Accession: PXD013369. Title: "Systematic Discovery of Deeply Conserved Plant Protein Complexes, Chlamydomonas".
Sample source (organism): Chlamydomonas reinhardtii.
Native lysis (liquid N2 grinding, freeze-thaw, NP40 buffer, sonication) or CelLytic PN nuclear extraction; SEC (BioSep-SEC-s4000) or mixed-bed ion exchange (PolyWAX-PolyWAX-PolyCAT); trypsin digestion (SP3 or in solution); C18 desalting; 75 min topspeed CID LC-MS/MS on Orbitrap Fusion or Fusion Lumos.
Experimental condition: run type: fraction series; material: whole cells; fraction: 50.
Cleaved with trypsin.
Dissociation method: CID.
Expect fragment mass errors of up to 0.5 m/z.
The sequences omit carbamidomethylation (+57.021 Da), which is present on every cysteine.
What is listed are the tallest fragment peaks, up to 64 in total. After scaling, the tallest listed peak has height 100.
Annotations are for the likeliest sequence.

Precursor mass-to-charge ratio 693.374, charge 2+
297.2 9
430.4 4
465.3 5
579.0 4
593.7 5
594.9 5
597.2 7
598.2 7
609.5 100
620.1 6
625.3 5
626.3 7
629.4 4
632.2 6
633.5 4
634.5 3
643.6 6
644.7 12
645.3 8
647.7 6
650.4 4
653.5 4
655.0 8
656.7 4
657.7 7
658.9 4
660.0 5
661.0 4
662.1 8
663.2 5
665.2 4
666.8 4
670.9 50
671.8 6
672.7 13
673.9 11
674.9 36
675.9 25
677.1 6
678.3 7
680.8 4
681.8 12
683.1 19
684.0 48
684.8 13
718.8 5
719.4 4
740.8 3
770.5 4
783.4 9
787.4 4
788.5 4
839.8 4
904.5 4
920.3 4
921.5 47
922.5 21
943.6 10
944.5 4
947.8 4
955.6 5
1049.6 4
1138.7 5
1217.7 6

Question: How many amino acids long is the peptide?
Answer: Number of residues: 13.

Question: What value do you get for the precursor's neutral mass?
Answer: 1384.733 Da, from (m/z − 1.00728) × 2.

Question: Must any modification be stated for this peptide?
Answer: Negative.

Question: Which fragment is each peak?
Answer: 625.3 is y5; 921.5 is y8; 1049.6 is y9; 1217.7 is y11; 609.5 is y11++; 644.7 is y12++; 465.3 is b5; 633.5 is b7; 1138.7 is b11; 904.5 is y8-NH3; 684.0 is p-H2O++; 922.5 is y8 M+1

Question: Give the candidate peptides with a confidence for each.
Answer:
  PAPAKPAQTFETK, probability 99%

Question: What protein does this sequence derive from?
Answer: Uncharacterized protein (CHLRE_06g308850v5, A0A2K3DRI2), residues 22 to 34.